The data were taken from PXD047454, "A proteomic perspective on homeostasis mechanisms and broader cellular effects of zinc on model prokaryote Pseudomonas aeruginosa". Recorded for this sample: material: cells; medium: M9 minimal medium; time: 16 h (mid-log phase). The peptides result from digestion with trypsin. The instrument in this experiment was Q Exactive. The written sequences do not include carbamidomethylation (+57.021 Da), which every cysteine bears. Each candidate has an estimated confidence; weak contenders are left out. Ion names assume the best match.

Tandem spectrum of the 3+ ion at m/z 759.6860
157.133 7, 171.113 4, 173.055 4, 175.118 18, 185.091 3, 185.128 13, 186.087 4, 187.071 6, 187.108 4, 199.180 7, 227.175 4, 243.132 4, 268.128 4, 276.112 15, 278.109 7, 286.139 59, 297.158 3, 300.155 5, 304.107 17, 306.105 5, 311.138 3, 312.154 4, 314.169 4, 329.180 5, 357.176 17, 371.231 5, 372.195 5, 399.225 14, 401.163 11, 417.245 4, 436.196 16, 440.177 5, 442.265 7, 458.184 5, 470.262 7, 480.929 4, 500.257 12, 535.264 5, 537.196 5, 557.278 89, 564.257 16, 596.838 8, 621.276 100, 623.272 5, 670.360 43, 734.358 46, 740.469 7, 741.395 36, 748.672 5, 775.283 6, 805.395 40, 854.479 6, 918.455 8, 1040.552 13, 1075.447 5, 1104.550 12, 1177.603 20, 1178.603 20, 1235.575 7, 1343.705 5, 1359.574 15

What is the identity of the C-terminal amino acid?
R, arginine.

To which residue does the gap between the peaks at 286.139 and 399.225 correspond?
It works out to 113.086, which fits leucine or isoleucine (L/I) (residue mass 113.084).

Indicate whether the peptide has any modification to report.
Yes, specifically oxidation on M21.

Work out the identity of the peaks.
internal LA-CO = 157.133; internal LG = 171.113; b2 = 173.055; y1 = 175.118; internal PS = 185.091; internal LA = 185.128; internal GQ = 186.087; internal AD = 187.071; internal IL-CO = 199.180; internal IL = 227.175; internal EL = 243.132; b3-H2O = 268.128; b3 = 286.139; internal LAD = 300.155; y5++ = 311.138; internal ELA = 314.169; internal LADG = 357.176; a4 = 371.231; y3-CH4SO = 372.195; b4 = 399.225; internal PSTD = 401.163; y3 = 436.196; a5 = 442.265; b5 = 470.262; y4-CH4SO = 500.257; y5-CH4SO = 557.278; y4 = 564.257; y5 = 621.276; y6-CH4SO = 670.360; y6 = 734.358; y7-CH4SO = 741.395; y7 = 805.395; y8-CH4SO = 854.479; y10-CH4SO = 1040.552; y10 = 1104.550; y11 = 1235.575; b14 = 1359.574

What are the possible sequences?
GDILADGPSTDMGELALGQNM[Oxidation]R
How sure: 99%